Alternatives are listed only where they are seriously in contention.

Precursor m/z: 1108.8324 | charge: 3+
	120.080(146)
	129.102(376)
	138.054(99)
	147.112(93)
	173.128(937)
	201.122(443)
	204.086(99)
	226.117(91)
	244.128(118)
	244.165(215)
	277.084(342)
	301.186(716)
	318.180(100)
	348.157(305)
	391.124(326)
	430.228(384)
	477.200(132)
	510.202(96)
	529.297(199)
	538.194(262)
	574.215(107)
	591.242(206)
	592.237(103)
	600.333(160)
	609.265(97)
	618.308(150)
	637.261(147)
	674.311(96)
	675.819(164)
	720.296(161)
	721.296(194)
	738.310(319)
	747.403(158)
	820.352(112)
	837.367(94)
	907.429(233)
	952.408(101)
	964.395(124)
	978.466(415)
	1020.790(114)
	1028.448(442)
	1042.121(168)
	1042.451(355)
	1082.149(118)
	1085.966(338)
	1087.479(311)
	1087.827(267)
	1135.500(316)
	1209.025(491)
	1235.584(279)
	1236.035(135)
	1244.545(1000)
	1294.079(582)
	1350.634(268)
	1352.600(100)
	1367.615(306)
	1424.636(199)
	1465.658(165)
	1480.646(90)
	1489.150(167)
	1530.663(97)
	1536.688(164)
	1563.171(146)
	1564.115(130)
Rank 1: TVM(+15.99)ENFVAFVDKC(+57.02)C(+57.02)AADDKEAC(+57.02)FAVEGPK
Estimated probability: 99%
Alternative assignments: n/a
Monoisotopic mass: 3323.4607 Da
Matched intensity: 83%
Backbone bonds with an ion: 24 of 28
Protein match: Albumin (ALB, P02769)
Protein positions: 569-597
Observed mass: 3323.475 Da
Residues the ladder does not order: T1-V2, C13-A15, K19-E20
Peak identities: 120.080 is F immonium, 129.102 is y1-H2O, 147.112 is y1, 173.128 is a2, 201.122 is b2, 244.128 is internal DK, 244.165 is y2, 277.084 is internal M(+15.99)E, 301.186 is y3, 318.180 is internal FVA, 348.157 is b3, 391.124 is internal M(+15.99)EN, 430.228 is y4, 477.200 is b4, 529.297 is y5, 538.194 is internal M(+15.99)ENF, 574.215 is b5-NH3, 591.242 is b5, 600.333 is y6, 618.308 is y11^2, 674.311 is b6-CH4SO, 675.819 is y12^2, 720.296 is b6-H2O, 738.310 is b6, 747.403 is y7, 820.352 is b7-NH3, 907.429 is y8, 964.395 is y17^2, 978.466 is y9, 1028.448 is y18^2, 1042.121 is y27^3, 1042.451 is y27^3 M+1, 1085.966 is y19^2, 1135.500 is y20^2, 1209.025 is y21^2, 1236.035 is y22-NH3^2, 1244.545 is y22^2, 1294.079 is y23^2, 1350.634 is y12, 1367.615 is y24^2, 1424.636 is y25^2, 1465.658 is y13, 1480.646 is y26-NH3^2, 1489.150 is y26^2, 1536.688 is y14

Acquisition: Origin (species): Homo sapiens. Recorded for this sample: material: ancient tooth. Enzymatic digestion was performed using trypsin. Acquisition instrument: Orbitrap Exploris 480.